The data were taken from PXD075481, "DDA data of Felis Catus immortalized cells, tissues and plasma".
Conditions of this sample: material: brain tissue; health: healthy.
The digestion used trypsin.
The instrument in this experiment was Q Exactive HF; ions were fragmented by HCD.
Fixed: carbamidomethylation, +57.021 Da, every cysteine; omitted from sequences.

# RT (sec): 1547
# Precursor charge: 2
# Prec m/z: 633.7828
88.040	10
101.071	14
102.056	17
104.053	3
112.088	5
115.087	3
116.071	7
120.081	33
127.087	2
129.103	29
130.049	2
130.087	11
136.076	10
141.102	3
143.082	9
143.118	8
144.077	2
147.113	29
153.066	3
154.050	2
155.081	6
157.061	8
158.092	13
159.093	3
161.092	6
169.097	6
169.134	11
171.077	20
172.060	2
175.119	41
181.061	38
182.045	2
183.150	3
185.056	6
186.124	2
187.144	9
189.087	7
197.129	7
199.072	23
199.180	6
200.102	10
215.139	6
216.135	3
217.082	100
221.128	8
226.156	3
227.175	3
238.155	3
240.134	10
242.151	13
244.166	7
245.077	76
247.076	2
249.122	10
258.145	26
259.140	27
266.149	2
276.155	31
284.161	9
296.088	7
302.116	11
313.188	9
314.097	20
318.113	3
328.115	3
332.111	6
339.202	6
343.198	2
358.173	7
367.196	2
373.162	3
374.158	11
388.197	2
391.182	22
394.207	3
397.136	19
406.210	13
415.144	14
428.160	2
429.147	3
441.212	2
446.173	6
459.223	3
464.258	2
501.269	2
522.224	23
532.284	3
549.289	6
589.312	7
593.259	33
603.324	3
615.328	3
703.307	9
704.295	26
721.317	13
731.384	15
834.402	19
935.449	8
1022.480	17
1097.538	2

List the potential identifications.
{"DESTLQAMDEK": "secure, 99%"}

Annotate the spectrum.
88.040 is a1; 101.071 is imm. Q; 102.056 is imm. E; 104.053 is imm. M; 129.103 is y1-H2O; 130.087 is y1-NH3; 147.113 is y1; 161.092 is internal-ST-CO; 171.077 is internal-ST-H2O; 187.144 is internal-TL-CO; 189.087 is internal-ST; 197.129 is internal-TL-H2O; 200.102 is internal-QA; 215.139 is internal-TL; 217.082 is a2; 242.151 is internal-LQ; 245.077 is b2; 247.076 is internal-MD; 258.145 is y2-H2O; 276.155 is y2; 313.188 is internal-LQA; 314.097 is b3-H2O; 318.113 is internal-AMD; 332.111 is b3; 343.198 is internal-TLQ; 374.158 is y3-NH3; 391.182 is y3; 415.144 is b4-H2O; 446.173 is internal-QAMD; 459.223 is y8-H2O++; 522.224 is y4; 593.259 is y5; 703.307 is y6-H2O; 704.295 is y6-NH3; 721.317 is y6; 834.402 is y7; 935.449 is y8; 1022.480 is y9

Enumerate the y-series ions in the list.
y1, y2, y3, y4, y5, y6, y7, y8 and y9.

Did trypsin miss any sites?
No missed cleavages.

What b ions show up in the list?
b2 and b3.

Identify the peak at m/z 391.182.
It is y3 at m/z 391.182: the last 3 residues (DEK), charge 1+.